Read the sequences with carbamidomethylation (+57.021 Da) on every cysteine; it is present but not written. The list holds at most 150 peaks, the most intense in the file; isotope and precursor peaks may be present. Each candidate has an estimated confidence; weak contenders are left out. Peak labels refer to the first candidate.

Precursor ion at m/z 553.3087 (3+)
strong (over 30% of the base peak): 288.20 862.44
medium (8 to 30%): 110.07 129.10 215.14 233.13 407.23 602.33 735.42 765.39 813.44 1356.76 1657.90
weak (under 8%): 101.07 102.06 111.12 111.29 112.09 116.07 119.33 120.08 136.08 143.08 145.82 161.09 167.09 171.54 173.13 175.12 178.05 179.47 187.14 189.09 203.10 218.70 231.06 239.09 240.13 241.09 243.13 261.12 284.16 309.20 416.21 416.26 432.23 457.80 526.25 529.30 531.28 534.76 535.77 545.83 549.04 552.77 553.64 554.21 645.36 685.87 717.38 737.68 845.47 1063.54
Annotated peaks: y1 +R = 175.12, y2 +L = 288.20, y5 +LED = 645.36, y7 +PA = 813.44, y7++ = 407.23, y12 = 1356.76, y13++ +L = 735.42, b2 +ST = 189.09, b7 = 717.38, b8 +K = 845.47, b13++ = 685.87, b3-H2O = 284.16, a2 = 161.09, parent = 1657.90, internal SEKA = 416.21, internal PALED = 526.25, imm. E = 102.06, imm. R-NH3 = 112.09
Leading candidate: STLSEKAKPALEDLR
Confidence: very high, 99%
PTMs: none
Formula: C71H124N20O25
Calculated monoisotopic mass: 1656.9046 Da
Error: -0.2 ppm
Protein match: Apolipoprotein A-I (APOA1, P02647)
Residues whose order the peaks leave open: S1-T2, S4-A7, P9-A10, L11-D13

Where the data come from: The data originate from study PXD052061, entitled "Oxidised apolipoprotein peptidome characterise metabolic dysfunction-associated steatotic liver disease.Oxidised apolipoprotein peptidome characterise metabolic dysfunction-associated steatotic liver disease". Biological source: Homo sapiens. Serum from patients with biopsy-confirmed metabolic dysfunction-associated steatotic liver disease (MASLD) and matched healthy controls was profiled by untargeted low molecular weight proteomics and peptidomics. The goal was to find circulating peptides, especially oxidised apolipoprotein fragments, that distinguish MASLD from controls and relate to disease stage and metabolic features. Experimental condition: material: serum. Undigested sample; no protease applied. Measured on Q Exactive.